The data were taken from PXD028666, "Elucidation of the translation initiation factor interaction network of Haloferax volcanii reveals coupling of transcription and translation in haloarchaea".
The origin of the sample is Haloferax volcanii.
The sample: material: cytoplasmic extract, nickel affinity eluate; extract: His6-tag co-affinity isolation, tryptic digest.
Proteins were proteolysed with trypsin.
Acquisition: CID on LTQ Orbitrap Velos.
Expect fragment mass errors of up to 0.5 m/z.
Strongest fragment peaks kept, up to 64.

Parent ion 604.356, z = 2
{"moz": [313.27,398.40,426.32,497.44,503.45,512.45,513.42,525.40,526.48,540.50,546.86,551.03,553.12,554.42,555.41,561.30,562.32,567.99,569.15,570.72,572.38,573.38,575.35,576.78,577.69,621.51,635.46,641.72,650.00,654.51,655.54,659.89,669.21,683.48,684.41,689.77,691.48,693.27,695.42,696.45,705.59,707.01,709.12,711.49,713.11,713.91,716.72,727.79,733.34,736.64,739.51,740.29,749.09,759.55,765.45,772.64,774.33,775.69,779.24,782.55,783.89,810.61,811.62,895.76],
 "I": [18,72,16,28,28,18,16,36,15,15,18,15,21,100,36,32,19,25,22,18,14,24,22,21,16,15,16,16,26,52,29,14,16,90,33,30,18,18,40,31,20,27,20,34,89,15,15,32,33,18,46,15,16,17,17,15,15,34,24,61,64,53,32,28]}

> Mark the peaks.
398.40 y4
497.44 y5 +V
554.42 y6 +G
683.48 y7 +E
782.55 y8 +V
895.76 y9 +L
512.45 y10^2 +Q
313.27 b3 +ALQ
426.32 b4 +L
525.40 b5 +V
654.51 b6 +E
711.49 b7 +G
810.61 b8 +V
526.48 b5 13C
555.41 y6 13C
655.54 b6 13C
684.41 y7 13C
811.62 b8 13C

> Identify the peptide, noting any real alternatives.
1. ALQLVEGVPGPK | 99%